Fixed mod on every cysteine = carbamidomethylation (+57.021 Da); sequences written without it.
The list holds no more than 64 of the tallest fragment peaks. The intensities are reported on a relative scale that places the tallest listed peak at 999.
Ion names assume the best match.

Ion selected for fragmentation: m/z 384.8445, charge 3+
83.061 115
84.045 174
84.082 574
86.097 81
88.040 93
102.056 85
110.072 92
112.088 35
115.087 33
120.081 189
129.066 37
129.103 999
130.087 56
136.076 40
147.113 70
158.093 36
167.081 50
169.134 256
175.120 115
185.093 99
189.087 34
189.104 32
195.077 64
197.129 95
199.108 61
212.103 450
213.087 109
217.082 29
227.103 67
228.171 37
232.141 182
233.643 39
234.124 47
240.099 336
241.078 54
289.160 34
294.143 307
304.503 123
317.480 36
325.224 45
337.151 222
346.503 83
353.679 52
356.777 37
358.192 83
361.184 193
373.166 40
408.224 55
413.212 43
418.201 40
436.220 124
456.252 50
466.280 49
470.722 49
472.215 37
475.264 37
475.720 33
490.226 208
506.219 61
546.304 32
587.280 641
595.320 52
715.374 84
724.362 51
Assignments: 147.113: y1 +K | 466.280: y3 +YR | 233.643: y3 2+ | 595.320: y4 +E | 724.362: y5 +E | 413.212: y6 2+ +T | 470.722: y7 2+ +D | 346.503: y8 3+ +P | 213.087: b2 +DP | 129.103: y1-H2O | 130.087: y1-NH3 | 289.160: y4-H2O 2+ | 353.679: y5-H2O 2+ | 195.077: b2-H2O | 88.040: a1 | 185.093: a2 | 84.045: imm. E-H2O | 84.082: imm. K-NH3 | 102.056: imm. E | 112.088: imm. R-NH3 | 136.076: imm. Y
Interpretation: DPDTEEYRK (fairly confident, 90%)
PTMs: none | Formula: C48H73N13O20 | Theoretical neutral mass: 1151.5095 Da | Matched intensity: 37% | Bonds covered: 7 of 8 | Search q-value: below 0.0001 | Protein match: Nucleoprotein TPR (TPR, P12270) | Location: 1348-1356 | Measured neutral mass: 1151.512 Da

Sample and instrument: The sample was prepared from Homo sapiens. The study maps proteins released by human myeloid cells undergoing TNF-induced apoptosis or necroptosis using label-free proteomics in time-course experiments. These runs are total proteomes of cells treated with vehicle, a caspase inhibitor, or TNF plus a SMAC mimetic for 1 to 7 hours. The sample: time: 7 h; method: label-free. Proteins were cut into peptides with trypsin. MS2 fragmentation method: HCD.